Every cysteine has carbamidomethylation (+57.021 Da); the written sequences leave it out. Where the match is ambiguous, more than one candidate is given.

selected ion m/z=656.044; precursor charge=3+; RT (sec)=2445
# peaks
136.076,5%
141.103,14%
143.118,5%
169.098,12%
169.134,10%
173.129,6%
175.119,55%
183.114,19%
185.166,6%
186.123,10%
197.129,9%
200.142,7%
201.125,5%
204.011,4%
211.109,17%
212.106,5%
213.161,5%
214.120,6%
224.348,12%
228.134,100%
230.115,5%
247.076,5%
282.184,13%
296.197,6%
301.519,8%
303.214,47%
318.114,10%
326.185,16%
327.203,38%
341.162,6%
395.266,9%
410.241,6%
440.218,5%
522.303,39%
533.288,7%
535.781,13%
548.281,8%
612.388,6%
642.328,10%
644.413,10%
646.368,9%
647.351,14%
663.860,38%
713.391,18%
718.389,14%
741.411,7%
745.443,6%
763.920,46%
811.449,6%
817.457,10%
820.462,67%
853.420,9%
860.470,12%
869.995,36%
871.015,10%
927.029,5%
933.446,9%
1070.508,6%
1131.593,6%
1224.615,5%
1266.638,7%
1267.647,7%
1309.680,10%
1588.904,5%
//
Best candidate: INVLTVPADQRDVLEKR (prob. 0.99)
PTMs: none | Theoretical neutral mass: 1965.1007 Da | Explained intensity: 67% | Cleavages seen: 9 of 16 | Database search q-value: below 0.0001
Peak identities:
141.103 → internal-PA-CO
169.098 → internal-PA
169.134 → internal-VP-CO
173.129 → internal-TV-CO
175.119 → y1
183.114 → internal-TV-H2O
185.166 → internal-VL-CO
186.123 → internal-NV-CO
197.129 → internal-VP
200.142 → a2
201.125 → internal-TV
211.109 → b2-NH3
213.161 → internal-VL
214.120 → internal-NV
228.134 → b2
303.214 → y2
327.203 → b3
522.303 → y8²⁺
644.413 → y5
663.860 → y11²⁺
713.391 → y12²⁺
763.920 → y13²⁺
811.449 → y14-H2O²⁺
820.462 → y14²⁺
869.995 → y15²⁺
1309.680 → y11-NH3
Apparently also in the isolation window: RFTQLVDSTTVAVNASTR (3+, m/z 656.02): b4 533.288, y5 548.281, b5 646.368, y6 647.351, y7 718.389, y8 817.457

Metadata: Sample from Streptomyces peucetius subsp. caesius. Protease used: trypsin. How were the spectra acquired? On Q Exactive HF, using HCD.